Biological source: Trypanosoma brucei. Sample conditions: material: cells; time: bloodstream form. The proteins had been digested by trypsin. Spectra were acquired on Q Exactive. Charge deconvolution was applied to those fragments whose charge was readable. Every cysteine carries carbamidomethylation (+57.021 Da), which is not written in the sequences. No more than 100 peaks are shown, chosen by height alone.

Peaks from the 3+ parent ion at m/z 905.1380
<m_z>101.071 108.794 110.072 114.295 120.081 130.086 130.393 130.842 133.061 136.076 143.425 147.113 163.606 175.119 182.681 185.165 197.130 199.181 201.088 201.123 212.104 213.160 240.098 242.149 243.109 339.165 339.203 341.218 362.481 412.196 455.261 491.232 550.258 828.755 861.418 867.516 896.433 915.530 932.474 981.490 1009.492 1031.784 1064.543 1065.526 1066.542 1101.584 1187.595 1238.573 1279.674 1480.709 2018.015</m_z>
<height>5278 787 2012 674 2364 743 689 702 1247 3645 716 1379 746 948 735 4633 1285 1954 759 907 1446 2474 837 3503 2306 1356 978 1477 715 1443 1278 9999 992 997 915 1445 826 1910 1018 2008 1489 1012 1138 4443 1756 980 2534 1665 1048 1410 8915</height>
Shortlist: {"VLQNLQGGPNIVELYDVVRDPCSK": "good, 90%"}
Formula: C118H193N33O38S; Theoretical neutral mass: 2712.3905 Da; Intensity explained: 56%; Bonds covered: 9 of 23; Taxon: Trypanosoma brucei; Measured neutral mass: 2712.392 Da
Ions assigned: 101.07 Q immonium; 130.09 y1-NH3; 136.08 Y immonium; 147.11 y1; 185.17 a2; 212.10 internal PN; 213.16 b2; 242.15 internal LQ; 243.11 internal QN; 341.22 b3; 455.26 b4; 491.23 y4; 861.42 y7; 1009.49 y18^2+; 1064.54 y19-H2O^2+; 1238.57 y10; 1480.71 y12; 2018.02 y18